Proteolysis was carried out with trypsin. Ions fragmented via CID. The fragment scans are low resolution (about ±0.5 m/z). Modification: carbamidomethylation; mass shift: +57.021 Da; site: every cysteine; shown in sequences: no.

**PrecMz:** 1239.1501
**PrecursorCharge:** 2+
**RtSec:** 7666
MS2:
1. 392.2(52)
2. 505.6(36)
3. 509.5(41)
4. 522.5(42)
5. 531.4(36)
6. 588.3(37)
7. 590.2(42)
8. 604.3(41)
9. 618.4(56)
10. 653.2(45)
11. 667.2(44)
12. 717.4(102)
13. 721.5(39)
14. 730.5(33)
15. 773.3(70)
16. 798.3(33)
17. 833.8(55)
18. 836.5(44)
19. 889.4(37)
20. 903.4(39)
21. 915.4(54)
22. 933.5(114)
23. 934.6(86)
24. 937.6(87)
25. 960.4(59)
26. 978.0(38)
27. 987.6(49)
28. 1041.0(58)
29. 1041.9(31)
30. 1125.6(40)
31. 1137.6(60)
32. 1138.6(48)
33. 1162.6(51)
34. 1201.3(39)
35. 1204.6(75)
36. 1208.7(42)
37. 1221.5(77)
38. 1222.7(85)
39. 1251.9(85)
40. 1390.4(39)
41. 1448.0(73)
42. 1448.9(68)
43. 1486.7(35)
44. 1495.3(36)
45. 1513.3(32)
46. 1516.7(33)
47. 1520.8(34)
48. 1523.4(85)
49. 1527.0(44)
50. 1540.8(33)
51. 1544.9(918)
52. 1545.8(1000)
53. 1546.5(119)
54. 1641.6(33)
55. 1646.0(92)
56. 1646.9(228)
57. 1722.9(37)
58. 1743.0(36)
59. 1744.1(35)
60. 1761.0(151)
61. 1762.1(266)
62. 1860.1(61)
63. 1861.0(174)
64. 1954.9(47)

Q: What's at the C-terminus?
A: That is arginine (R).

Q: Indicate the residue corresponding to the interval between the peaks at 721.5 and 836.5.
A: The gap is 115.0, which matches aspartate (D), residue mass 115.0.

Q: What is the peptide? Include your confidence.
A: YDIIIVDTPPVNTVTDAQLYAR - very strong, 99%

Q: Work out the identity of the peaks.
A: {"y4": 522.5, "b5": 618.4, "b6": 717.4, "y6": 721.5, "y14++": 773.3, "y7": 836.5, "b8-H2O": 915.4, "b8": 933.5, "b8 isotope": 934.6, "y8": 937.6, "y10": 1137.6, "y10 isotope": 1138.6, "b11-H2O": 1208.7, "y11": 1251.9, "y13": 1448.0, "y13 isotope": 1448.9, "y14-H2O": 1527.0, "b14": 1540.8, "y14": 1544.9, "y14 isotope": 1545.8, "y15": 1646.0, "y16-H2O": 1743.0, "y16": 1761.0, "y17": 1860.1}

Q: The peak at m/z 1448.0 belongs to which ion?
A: m/z 1448.0 is assigned as y13, that is, the last 13 residues (PVNTVTDAQLYAR), charge 1+.

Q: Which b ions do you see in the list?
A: b5, b6, b8 and b14.